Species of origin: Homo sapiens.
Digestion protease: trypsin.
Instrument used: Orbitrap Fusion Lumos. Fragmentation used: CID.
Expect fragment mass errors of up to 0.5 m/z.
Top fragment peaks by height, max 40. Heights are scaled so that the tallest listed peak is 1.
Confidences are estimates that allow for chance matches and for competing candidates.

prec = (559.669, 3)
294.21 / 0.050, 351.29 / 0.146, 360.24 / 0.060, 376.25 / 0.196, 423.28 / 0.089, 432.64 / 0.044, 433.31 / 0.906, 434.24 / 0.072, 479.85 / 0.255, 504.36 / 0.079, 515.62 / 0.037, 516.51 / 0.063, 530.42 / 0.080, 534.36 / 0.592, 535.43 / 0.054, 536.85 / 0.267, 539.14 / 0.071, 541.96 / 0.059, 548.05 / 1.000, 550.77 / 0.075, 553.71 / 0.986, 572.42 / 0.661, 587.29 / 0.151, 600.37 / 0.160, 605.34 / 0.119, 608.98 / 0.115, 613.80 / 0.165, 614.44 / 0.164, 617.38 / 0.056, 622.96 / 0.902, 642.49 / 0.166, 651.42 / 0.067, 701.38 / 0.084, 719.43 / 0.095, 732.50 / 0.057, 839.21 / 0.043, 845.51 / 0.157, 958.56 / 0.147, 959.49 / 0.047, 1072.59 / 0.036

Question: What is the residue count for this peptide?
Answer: Residues: 13.

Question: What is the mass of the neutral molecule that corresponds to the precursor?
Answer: It is 1675.985 Da, since (m/z − 1.00728) × 3 gives that value.

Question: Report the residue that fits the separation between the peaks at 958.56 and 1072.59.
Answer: Delta = 114.03; match: asparagine (N) (residue mass 114.04).

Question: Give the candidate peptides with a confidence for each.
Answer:
1) RSFLLDLLNATGK(+229.16) (high, 99%)

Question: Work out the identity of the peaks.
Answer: prec-H2O^3+ = 553.71 | y(2) = 433.31 | b(11)^2+ = 622.96 | b(10)^2+ = 572.42 | y(3) = 534.36 | b(9)^2+ = 536.85 | b(8)^2+ = 479.85 | y(1) = 376.25 | b(12)-H2O^2+ = 642.49 | b(11)-H2O^2+ = 613.80 | b(5)-NH3 = 600.37 | b(7) = 845.51 | y(9)^2+ or y(4)-H2O = 587.29 | b(8) = 958.56 | y(4) = 605.34 | y(5) = 719.43 | b(7)^2+ = 423.28 | y(5)-H2O = 701.38 | b(4) = 504.36 | y(2) isotope = 434.24 | b(12)^2+ = 651.42 | y(5)^2+ = 360.24 | b(6) = 732.50 | b(5) = 617.38 | y(3) isotope = 535.43 | b(8) isotope = 959.49 | b(9) = 1072.59

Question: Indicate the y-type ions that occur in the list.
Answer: y1, y2, y3, y4 and y5.

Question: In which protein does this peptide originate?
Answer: ATP-dependent RNA helicase DDX3X (DDX3X, O00571), residues 428 to 440.

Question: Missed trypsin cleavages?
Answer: 1 left uncut: after R1.

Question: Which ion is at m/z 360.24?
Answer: At m/z 360.24: y(5)^2+, corresponding to the last 5 residues (NATGK), charge 2+.